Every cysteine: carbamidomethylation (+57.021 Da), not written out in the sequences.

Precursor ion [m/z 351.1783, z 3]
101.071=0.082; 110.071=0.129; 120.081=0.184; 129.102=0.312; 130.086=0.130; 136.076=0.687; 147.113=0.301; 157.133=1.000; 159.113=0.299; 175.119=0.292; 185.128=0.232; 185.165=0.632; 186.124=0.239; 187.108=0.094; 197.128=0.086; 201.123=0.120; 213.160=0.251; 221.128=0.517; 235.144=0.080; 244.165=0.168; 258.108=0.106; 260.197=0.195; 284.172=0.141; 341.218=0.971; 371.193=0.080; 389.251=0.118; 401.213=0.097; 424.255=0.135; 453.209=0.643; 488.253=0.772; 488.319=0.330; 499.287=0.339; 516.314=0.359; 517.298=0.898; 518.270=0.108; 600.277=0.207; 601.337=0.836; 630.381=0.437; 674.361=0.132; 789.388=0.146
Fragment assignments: 147.11 (y1 +K), 284.17 (y2 +H), 518.27 (y4 +YA), 674.36 (y6 +GV), 789.39 (y7 +D), 453.21 (b8(2+)), 129.10 (y1-H2O), 130.09 (y1-NH3), 235.14 (a2), 110.07 (immonium H), 136.08 (immonium Y)
Suggested sequence: VYDGVYAHK [almost certain]
Mods: none; Error: -0.4 ppm; Intensity explained: 22%

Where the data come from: The specimen is from Nicotiana benthamiana. Recorded for this sample: material: leaf nuclear fractions and isolated Cajal bodies; extract: fluorescence-activated sorted nuclei and particles, crosslink reversed; method: label-free, Orbitrap Exploris 480, top20 HCD; pooled peak list. The digest was prepared with trypsin. Where isotope peaks gave a fragment's charge, it was converted to its singly charged m/z.